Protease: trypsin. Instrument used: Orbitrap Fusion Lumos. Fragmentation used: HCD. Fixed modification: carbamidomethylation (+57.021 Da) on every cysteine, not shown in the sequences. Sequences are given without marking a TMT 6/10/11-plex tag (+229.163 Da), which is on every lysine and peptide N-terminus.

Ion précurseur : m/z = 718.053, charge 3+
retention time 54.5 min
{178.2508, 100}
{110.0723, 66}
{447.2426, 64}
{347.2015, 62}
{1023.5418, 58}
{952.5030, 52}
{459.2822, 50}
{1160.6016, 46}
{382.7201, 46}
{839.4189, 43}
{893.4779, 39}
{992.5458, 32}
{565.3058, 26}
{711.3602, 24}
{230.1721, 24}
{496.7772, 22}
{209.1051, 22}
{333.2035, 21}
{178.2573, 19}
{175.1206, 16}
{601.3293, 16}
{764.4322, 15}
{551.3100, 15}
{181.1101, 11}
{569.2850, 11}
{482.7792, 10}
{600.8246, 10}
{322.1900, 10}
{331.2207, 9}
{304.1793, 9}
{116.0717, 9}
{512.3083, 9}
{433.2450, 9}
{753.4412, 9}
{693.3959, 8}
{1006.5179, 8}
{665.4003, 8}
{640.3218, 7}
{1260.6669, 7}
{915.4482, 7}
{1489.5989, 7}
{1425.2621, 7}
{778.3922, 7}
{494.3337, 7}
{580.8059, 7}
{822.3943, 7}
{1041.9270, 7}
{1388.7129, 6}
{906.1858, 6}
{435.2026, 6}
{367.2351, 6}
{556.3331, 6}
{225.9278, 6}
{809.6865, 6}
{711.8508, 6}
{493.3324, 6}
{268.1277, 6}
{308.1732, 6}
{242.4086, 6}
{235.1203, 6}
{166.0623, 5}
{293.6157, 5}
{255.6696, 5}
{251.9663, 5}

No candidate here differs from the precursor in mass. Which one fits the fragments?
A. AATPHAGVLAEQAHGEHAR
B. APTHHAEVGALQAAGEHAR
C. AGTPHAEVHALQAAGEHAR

Option: C; peptide: AGTPHAEVHALQAAGEHAR. Per candidate, the matched b and y ions number 2 for A, 9 for B and 22 for C.

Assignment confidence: confident
Marked peaks:
y1 +R 175.1206
y5 569.2850
y6 +A 640.3218
y7 +A 711.3602
y8 +Q 839.4189
y9 +L 952.5030
y10 +A 1023.5418
y11 +H 1160.6016
y11++ 580.8059
y13 +EV 1388.7129
b3 +AGT 459.2822
b4 +P 556.3331
b5 +H 693.3959
b5++ 347.2015
b6 +A 764.4322
b6++ 382.7201
b7 +E 893.4779
b7++ 447.2426
b8 +V 992.5458
b8++ 496.7772
b9++ +H 565.3058
b10++ +A 600.8246
y8-NH3 822.3943
y10-NH3 1006.5179
a5 665.4003
internal HA-CO 181.1101
internal HA 209.1051
internal PH 235.1203
internal VHA 308.1732
internal HAL 322.1900
internal PHAE 435.2026
imm(H) 110.0723
tag ion 230.1721